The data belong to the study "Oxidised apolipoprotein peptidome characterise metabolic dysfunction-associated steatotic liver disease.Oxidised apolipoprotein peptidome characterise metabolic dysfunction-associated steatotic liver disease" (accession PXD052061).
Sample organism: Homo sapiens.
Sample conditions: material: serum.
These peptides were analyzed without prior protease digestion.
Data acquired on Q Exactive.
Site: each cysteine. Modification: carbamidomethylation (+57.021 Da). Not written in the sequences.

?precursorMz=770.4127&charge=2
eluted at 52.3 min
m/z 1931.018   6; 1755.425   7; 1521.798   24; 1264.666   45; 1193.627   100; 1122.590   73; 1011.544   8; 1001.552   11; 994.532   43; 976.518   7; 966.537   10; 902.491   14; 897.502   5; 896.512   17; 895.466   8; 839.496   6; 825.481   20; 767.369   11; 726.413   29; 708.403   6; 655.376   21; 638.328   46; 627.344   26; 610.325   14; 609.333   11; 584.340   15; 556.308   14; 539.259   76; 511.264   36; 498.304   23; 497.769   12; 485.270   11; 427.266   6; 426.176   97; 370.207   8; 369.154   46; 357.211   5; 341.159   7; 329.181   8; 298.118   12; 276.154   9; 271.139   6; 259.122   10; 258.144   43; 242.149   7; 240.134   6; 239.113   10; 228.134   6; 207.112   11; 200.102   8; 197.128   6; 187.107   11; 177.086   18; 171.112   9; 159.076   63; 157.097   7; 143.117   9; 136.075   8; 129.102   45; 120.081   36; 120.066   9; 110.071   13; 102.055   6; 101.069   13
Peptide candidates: {"(pyro)-QWAGLVEKVQAAVGT": "99%"}
Molecular formula: C70H110N18O21; Monoisotopic mass: 1538.8093 Da; Precursor error: +1.0 ppm; Intensity explained: 74%; Bonds covered: 13 of 14; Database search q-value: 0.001; From protein: Apolipoprotein E (APOE, P02649); Position in protein: 293-307; Taxon: Homo sapiens
Identified fragments: y1 = 120.066, y2 = 177.086, y3 = 276.154, y9 = 902.491, y10 = 1001.552, b2 = 298.118, b3 = 369.154, b4 = 426.176, b5 = 539.259, b6 = 638.328, b7 = 767.369, b8 = 895.466, b9 = 994.532, b9++ = 497.769, b10 = 1122.590, b11 = 1193.627, b12 = 1264.666, y1-H2O = 102.055, y2-H2O = 159.076, y3-H2O = 258.144, y4-H2O = 329.181, y7-H2O = 627.344, b9-H2O = 976.518, a3 = 341.159, a5 = 511.264, a9 = 966.537, internal VG-CO = 129.102, internal GL-CO = 143.117, internal VG = 157.097, internal GL = 171.112, internal QA = 200.102, internal VQ = 228.134, internal AGL = 242.149, internal QAA = 271.139, internal VEK = 357.211, internal VQAA = 370.207, internal KVQA = 427.266, internal EKVQ = 485.270, immonium Q = 101.069